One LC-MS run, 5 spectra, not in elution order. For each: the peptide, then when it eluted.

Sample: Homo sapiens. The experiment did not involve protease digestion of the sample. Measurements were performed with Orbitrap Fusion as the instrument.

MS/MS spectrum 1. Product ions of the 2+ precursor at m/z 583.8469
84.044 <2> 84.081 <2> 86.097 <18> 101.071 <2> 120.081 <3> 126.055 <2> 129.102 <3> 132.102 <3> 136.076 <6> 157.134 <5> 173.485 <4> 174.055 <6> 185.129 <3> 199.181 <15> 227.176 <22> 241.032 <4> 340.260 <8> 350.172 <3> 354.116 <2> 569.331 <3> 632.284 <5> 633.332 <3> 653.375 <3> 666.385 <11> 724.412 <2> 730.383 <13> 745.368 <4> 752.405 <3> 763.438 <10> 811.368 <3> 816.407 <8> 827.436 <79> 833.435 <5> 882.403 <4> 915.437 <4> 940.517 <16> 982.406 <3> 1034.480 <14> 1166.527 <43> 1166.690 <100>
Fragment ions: 132.102 [y1] | 633.332 [y5] | 730.383 [y6] | 827.436 [y7] | 940.517 [y8] | 227.176 [b2] | 340.260 [b3] | 569.331 [y5-64] | 666.385 [y6-64] | 763.438 [y7-64] | 199.181 [a2] | 1166.690 [p] | 84.044 [imm E-18] | 84.081 [imm K-17] | 86.097 [imm L/I]
Sequence: LLLPPPM[+15.9949]KEL, probability 0.99
Elution time: 65.9 minutes

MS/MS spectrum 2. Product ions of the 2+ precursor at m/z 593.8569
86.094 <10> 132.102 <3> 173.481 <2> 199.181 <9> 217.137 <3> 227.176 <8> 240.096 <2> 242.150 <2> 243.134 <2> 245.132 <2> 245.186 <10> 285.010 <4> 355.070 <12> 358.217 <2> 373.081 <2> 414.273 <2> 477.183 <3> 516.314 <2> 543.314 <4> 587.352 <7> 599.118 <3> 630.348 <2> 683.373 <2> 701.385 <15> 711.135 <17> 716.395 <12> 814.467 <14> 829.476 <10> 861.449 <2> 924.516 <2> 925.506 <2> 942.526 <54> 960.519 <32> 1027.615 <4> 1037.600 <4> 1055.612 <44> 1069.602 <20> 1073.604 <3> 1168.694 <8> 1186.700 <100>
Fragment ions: 132.102 [y1] | 245.186 [y2] | 414.273 [b4] | 543.314 [b5] | 630.348 [b6] | 701.385 [b7] | 814.467 [b8] | 942.526 [b9] | 1055.612 [b10] | 683.373 [b7-18] | 924.516 [b9-18] | 925.506 [b9-17] | 1037.600 [b10-18] | 1027.615 [a10] | 1186.700 [p]
Sequence: KTLAESALQLL, probability 0.99
Looks chimeric with: IIMLEALERV (2+), giving 227.176 [b2] | 358.217 [b3] | 516.314 [y4] | 587.352 [y5] | 716.395 [y6] | 829.476 [y7] | 960.519 [y8] | 1073.604 [y9]
Elution time: 91.6 minutes

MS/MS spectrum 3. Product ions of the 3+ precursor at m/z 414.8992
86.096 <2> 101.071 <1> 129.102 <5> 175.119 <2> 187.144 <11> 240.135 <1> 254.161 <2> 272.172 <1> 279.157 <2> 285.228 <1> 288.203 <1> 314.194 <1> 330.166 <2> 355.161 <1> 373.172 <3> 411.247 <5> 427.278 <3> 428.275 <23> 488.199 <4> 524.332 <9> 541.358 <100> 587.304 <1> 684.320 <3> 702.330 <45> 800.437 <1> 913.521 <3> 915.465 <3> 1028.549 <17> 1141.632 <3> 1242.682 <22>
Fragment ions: 288.203 [y2] | 541.358 [y4] | 913.521 [y7] | 1028.549 [y8] | 1141.632 [y9] | 330.166 [b3] | 587.304 [b5] | 702.330 [b6] | 427.278 [y3-17] | 524.332 [y4-17] | 684.320 [b6-18] | 187.144 [a2] | 1242.682 [p] | 254.161 [internal PR] | 355.161 [internal DEK-18] | 373.172 [internal DEK] | 488.199 [internal DEKD] | 86.096 [imm L/I]
Sequence: TLDEKDPRRL, probability 0.98
Elution time: 26.4 minutes

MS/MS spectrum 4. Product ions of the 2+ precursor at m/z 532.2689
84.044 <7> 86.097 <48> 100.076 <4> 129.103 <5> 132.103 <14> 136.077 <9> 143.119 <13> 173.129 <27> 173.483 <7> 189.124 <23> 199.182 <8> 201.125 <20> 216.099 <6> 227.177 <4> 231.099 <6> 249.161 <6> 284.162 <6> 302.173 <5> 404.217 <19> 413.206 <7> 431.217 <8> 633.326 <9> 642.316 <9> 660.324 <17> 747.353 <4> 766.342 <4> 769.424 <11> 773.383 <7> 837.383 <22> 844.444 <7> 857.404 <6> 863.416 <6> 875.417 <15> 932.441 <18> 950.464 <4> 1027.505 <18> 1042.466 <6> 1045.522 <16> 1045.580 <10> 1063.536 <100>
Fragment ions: 132.103 [y1] | 189.124 [y2] | 404.217 [y4] | 633.326 [y6] | 863.416 [y8] | 201.125 [b2] | 302.173 [b3] | 431.217 [b4] | 660.324 [b6] | 747.353 [b7] | 875.417 [b8] | 932.441 [b9] | 284.162 [b3-18] | 413.206 [b4-18] | 642.316 [b6-18] | 857.404 [b8-18] | 173.129 [a2] | 1063.536 [p] | 216.099 [internal QS] | 231.099 [internal TE] | 84.044 [imm E-18] | 86.097 [imm L/I]
Sequence: SLTETQSQGL, probability 0.99
Elution time: 46.7 minutes

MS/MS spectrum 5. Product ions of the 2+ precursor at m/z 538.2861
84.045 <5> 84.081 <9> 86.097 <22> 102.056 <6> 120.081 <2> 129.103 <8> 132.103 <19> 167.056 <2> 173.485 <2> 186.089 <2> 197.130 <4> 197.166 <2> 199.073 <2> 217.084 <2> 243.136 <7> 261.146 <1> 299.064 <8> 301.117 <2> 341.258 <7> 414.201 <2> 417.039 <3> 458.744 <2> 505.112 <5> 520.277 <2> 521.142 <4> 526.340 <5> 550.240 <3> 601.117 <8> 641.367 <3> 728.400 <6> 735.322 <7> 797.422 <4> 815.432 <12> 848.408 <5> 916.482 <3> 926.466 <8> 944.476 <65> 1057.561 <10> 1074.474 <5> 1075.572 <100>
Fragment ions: 132.103 [y1] | 261.146 [y2] | 550.240 [y5] | 735.322 [y7] | 848.408 [y8] | 341.258 [b3] | 526.340 [b5] | 641.367 [b6] | 728.400 [b7] | 815.432 [b8] | 944.476 [b9] | 243.136 [y2-18] | 797.422 [b8-18] | 926.466 [b9-18] | 916.482 [a9] | 1075.572 [p] | 186.089 [internal GQ] | 199.073 [internal SE-18] | 217.084 [internal SE] | 301.117 [internal GQD] | 414.201 [internal IGQD] | 84.045 [imm E-18] | 84.081 [imm K-17] | 86.097 [imm L/I] | 102.056 [imm E]
Sequence: KVIGQDSSEI, probability 0.99
Elution time: 36.8 minutes